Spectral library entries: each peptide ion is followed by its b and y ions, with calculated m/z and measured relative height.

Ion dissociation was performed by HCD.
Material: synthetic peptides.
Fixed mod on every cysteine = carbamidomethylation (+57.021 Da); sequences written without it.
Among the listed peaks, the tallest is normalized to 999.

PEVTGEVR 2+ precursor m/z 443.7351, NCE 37
175.119   282 <y1>
227.103   822 <b2>
274.187   574 <y2>
326.171   80 <b3>
403.230   22 <y3>
460.251   199 <y4>
561.299   645 <y5>
660.367   999 <y6>
789.410   859 <y7>

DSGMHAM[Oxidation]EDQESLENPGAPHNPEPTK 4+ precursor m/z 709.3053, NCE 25
147.113   62 <y1>
203.066   100 <b2>
260.088   32 <b3>
345.213   154 <y3>
373.633   17 <b7++>
382.196   45 <y11+++>
438.155   56 <b8++>
460.235   138 <y8++>
495.668   288 <b9++>
495.754   26 <y9++>
500.920   28 <y14+++>
524.265   97 <y10++>
528.187   64 <b5>
529.930   62 <y15+++>
559.698   326 <b10++>
571.309   113 <y5>
572.791   999 <y11++>
599.224   45 <b6>
624.219   366 <b11++>
629.812   551 <y12++>
667.735   172 <b12++>
694.334   818 <y13++>
724.277   32 <b13++>
746.260   140 <b7>
750.876   434 <y14++>
794.392   952 <y15++>
858.913   327 <y16++>
875.302   126 <b8>
878.052   23 <y24+++>
919.463   320 <y8>
922.942   49 <y17++>
990.329   214 <b9>
1047.522   29 <y10>
1118.388   115 <b10>
1144.575   134 <y11>
1334.462   31 <b12>

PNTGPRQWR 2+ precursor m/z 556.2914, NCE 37
175.119   999 <y1>
212.103   744 <b2>
313.151   140 <b3>
361.198   165 <y2>
371.709   79 <y5++>
400.220   274 <y6++>
450.744   218 <y7++>
489.257   159 <y3>
507.765   135 <y8++>
623.326   166 <b6>
751.385   122 <b7>
937.464   255 <b8>

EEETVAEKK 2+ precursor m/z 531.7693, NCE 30
147.113   999 <y1>
259.092   213 <b2>
275.208   906 <y2>
475.287   906 <y4>
574.356   383 <y5>
675.404   717 <y6>
804.446   773 <y7>

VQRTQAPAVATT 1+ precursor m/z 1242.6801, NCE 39
221.113   97 <y2>
228.134   999 <b2>
384.235   673 <b3>
485.283   530 <b4>
559.309   287 <y6>
613.342   384 <b5>
630.346   55 <y7>
684.379   287 <b6>
781.432   60 <b7>
852.469   119 <b8>
951.537   60 <b9>
1015.553   96 <y10>
1022.574   50 <b10>
1123.622   181 <b11>

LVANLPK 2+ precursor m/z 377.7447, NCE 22
147.113   7 <y1>
213.160   210 <b2>
244.166   157 <y2>
271.668   1 <y5++>
284.197   7 <b3>
321.203   15 <y6++>
357.250   23 <y3>
398.240   11 <b4>
471.293   36 <y4>
511.324   5 <b5>
542.330   999 <y5>
608.377   1 <b6>
641.398   260 <y6>